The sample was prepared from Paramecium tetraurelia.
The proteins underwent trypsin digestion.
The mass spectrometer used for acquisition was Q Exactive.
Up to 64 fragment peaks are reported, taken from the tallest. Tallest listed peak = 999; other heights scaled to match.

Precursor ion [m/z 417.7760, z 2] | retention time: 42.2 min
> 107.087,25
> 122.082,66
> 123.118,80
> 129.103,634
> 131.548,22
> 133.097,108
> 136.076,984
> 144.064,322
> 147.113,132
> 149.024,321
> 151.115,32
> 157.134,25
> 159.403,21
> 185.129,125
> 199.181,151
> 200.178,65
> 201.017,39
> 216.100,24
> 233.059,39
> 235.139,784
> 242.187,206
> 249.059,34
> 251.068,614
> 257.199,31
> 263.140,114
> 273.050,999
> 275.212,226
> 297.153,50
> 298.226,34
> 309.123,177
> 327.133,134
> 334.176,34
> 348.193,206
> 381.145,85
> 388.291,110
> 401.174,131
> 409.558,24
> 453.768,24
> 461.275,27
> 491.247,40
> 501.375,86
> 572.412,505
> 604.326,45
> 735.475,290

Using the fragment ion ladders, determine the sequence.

With a charge of 2+, the precursor at m/z 417.7760 amounts to 833.537 Da as a neutral molecule.

y ions: C-terminus first, starting mass water plus a proton (19.018):
y1 147.113: +128.095 = K
y2 275.212: +128.099 = K
y3 388.291: +113.079 = L/I
y4 501.375: +113.084 = L/I
y5 572.412: +71.037 = A
y6 735.475: +163.063 = Y
Whole peptide (MH+) minus the last y ion: 99.07 = V

b-ion series, N-terminus onward, starting at 1.007 (a proton):
b2 263.140: +262.133 = a gap, perhaps V + Y
b3 334.176: +71.036 = A

The matching sequence is VYALLKK, which has a calculated mass of 833.537 Da. Note that the steps do not separate L from I.

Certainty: 0.99
Peak assignments:
147.113,y1
275.212,y2
388.291,y3
501.375,y4
572.412,y5
735.475,y6
263.140,b2
334.176,b3
129.103,y1-H2O
257.199,y2-H2O
348.193,YAL internal
461.275,YALL internal
136.076,Imm-Y